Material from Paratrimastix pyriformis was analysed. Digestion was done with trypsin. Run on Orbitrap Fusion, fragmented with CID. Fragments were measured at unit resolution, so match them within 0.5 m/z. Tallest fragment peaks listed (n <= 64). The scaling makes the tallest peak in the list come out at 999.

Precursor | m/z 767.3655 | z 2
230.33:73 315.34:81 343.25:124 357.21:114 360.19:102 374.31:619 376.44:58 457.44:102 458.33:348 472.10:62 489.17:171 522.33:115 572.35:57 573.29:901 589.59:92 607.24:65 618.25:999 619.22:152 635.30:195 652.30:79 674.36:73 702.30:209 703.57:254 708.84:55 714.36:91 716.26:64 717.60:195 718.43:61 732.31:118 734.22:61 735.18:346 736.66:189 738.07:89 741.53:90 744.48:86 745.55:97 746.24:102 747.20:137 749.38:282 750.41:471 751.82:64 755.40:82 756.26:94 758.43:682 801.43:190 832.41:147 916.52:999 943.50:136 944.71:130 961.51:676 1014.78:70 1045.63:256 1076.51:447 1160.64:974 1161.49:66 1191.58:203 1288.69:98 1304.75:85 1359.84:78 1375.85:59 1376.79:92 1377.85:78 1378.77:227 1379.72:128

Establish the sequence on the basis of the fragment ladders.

The uncharged mass of the precursor at m/z 767.3655 (2+) is 1532.716 Da.

y ladder as read from the C-terminus, with water plus a proton (19.018) as the base:
y 374.31: +355.29 = an unread stretch
y 489.17: +114.86 = D
y 618.25: +129.08 = E
y 832.41: +214.16 = a gap (could be D + V, or L/I + T, in either order)
y 961.51: +129.10 = E
y 1076.51: +115.00 = D
y 1191.58: +115.07 = D
The whole peptide (MH+) lies 342.14 above the last y ion, matching L/I with the terminal +229.16

Beginning at a proton (1.007), read the b ions from the N-terminus:
b1 343.25: +342.24 = L/I with the terminal +229.16
b2 458.33: +115.08 = D
b3 573.29: +114.96 = D
b4 702.30: +129.01 = E
b5 801.43: +99.13 = V
b6 916.52: +115.09 = D
b7 1045.63: +129.11 = E
b8 1160.64: +115.01 = D
b9 1288.69: +128.05 = Q
b10 1359.84: +71.15 = A
Remainder from the last b ion to MH+ minus water: 155.87 = R

The spectrum is assigned to [+229.1629]-LDDEVDEDQAR, calculated mass 1532.716 Da. The mass differences alone cannot distinguish L from I.

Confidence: 0.99
Assigned peaks: a1 = 315.34, b1 = 343.25, y3-NH3 = 357.21, y3 = 374.31, b2 = 458.33, y4 = 489.17, b3 = 573.29, y5 = 618.25, y5 M+1 = 619.22, a4 = 674.36, b4 = 702.30, y6-NH3 = 716.26, p-H2O++ = 758.43, b5 = 801.43, y7 = 832.41, b6 = 916.52, y8-H2O = 943.50, y8 = 961.51, b7 = 1045.63, y9 = 1076.51, b8 = 1160.64, b8 M+1 = 1161.49, y10 = 1191.58, b9 = 1288.69, b10 = 1359.84